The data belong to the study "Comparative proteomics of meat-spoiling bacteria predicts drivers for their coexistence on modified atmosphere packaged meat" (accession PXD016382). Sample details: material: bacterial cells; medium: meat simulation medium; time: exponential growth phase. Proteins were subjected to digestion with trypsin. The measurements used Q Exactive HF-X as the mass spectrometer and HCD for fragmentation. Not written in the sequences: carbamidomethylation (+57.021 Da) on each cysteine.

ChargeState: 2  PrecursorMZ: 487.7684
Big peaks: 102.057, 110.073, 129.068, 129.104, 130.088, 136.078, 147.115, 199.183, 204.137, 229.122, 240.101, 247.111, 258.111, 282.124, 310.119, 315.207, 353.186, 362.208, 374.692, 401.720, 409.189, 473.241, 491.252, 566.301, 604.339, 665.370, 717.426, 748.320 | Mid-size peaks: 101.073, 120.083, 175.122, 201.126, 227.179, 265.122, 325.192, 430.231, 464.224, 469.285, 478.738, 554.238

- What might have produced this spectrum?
  - EQLIESQK: secure

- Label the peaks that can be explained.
  129.104 y1-H2O | 491.252 y4 | 240.101 b2-H2O | 147.115 y1 | 362.208 y3 | 717.426 y6 | 604.339 y5 | 353.186 b3-H2O | 130.088 y1-NH3 | 473.241 y4-H2O | 102.057 a1 | 258.111 b2 | 101.073 imm. Q